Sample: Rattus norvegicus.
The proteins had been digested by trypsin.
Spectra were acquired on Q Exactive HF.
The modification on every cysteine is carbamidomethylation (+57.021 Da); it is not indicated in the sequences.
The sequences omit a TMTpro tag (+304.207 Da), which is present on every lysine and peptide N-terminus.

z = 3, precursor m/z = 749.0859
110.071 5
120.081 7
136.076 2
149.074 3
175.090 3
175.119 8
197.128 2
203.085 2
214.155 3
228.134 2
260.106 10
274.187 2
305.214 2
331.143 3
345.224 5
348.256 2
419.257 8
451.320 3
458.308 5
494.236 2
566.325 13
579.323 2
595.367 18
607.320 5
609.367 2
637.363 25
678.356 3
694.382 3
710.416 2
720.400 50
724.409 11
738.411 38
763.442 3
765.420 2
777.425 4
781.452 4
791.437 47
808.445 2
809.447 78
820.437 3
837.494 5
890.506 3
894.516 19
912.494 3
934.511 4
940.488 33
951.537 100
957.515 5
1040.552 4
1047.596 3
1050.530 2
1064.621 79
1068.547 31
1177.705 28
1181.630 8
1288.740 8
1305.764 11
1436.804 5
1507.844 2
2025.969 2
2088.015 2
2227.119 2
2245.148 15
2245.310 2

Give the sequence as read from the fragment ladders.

The precursor's neutral mass is 2244.236 Da, given m/z 749.0859 and charge 3+.

For the y series, read from the C-terminus and start from water plus a proton (19.018):
y1 175.119: +156.101 = R
y2 274.187: +99.068 = V
y3 345.224: +71.037 = A
y4 458.308: +113.084 = L/I
y5 595.367: +137.059 = H
y6 724.409: +129.042 = E
y7 837.494: +113.085 = L/I
y8 894.516: +57.022 = G
y9 951.537: +57.021 = G
y10 1064.621: +113.084 = L/I
y11 1177.705: +113.084 = L/I
y12 1305.764: +128.059 = Q
y13 1436.804: +131.040 = M
y14 1507.844: +71.040 = A
Step from the final y ion to the whole peptide (MH+): 737.40 = an unassigned stretch

b ladder as read from the N-terminus, with a proton (1.007) as the base:
b1 419.257: +418.250 = N with the terminal +304.21
b2 566.325: +147.068 = F
b3 637.363: +71.038 = A
b4 738.411: +101.048 = T
b5 809.447: +71.036 = A
b6 940.488: +131.041 = M
b7 1068.547: +128.059 = Q
b8 1181.630: +113.083 = L/I

Peptide matched to the spectrum: NFATAMQILGGLEHLAVR, computed mass 2244.237 Da. Caveat: nothing in these steps tells L from I.

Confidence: very high
Labelled peaks: 175.12 = y1, 274.19 = y2, 345.22 = y3, 458.31 = y4, 595.37 = y5, 724.41 = y6, 837.49 = y7, 894.52 = y8, 951.54 = y9, 1064.62 = y10, 1177.71 = y11, 1305.76 = y12, 1436.80 = y13, 1507.84 = y14, 419.26 = b1, 566.33 = b2, 637.36 = b3, 738.41 = b4, 809.45 = b5, 940.49 = b6, 1068.55 = b7, 1181.63 = b8, 934.51 = y9-17, 1047.60 = y10-17, 1288.74 = y12-17, 720.40 = b4-18, 791.44 = b5-18, 1050.53 = b7-18, 609.37 = a3, 710.42 = a4, 781.45 = a5, 912.49 = a6, 1040.55 = a7, 175.09 = AM-28 internal, 203.09 = AM internal, 228.13 = LGG internal, 260.11 = MQ internal, 331.14 = AMQ internal, 110.07 = imm. H, 120.08 = imm. F, 305.21 = intact tag